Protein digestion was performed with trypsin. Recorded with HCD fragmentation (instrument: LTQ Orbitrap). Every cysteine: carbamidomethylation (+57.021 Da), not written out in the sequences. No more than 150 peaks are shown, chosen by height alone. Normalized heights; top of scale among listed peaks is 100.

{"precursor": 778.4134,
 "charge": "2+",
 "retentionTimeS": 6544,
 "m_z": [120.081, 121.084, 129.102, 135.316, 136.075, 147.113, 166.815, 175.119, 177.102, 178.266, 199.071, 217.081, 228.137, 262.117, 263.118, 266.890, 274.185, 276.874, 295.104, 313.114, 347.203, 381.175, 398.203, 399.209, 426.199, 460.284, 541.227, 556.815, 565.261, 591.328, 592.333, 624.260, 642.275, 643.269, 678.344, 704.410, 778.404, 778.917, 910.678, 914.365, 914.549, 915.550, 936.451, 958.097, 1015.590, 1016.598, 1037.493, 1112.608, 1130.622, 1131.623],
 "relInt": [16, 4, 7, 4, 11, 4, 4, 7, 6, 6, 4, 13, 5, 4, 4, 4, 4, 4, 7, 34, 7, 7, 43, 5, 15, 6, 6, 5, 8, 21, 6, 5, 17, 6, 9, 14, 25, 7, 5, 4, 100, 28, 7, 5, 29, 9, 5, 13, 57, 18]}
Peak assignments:
mz,ion
175.119,y1 +R
347.203,y3 +TA
460.284,y4 +L
591.328,y5 +M
704.410,y6 +I
914.549,y8 +PI
1015.590,y9 +T
1130.622,y10 +D
199.071,b2 +(-17.03)-QS
313.114,b3 +N
426.199,b4 +I
541.227,b5 +D
642.275,b6 +T
1112.608,y10-H2O
556.815,y10-H2O²⁺
295.104,b3-H2O
624.260,b6-H2O
398.203,a4
217.081,int DT
399.209,a4 iso1
592.333,y5 iso1
915.550,y8 iso1
1016.598,y9 iso1
1131.623,y10 iso1
Possible peptides:
* (-17.03)-QSNIDTPIIMLTAR (confident)
Theoretical neutral mass: 1554.8076 Da | Precursor error: +3.0 ppm | Bonds covered: 10 of 13 | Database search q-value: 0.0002 | Order not fixed by the main ion series: Q1-S2, P7-I8, T12-A13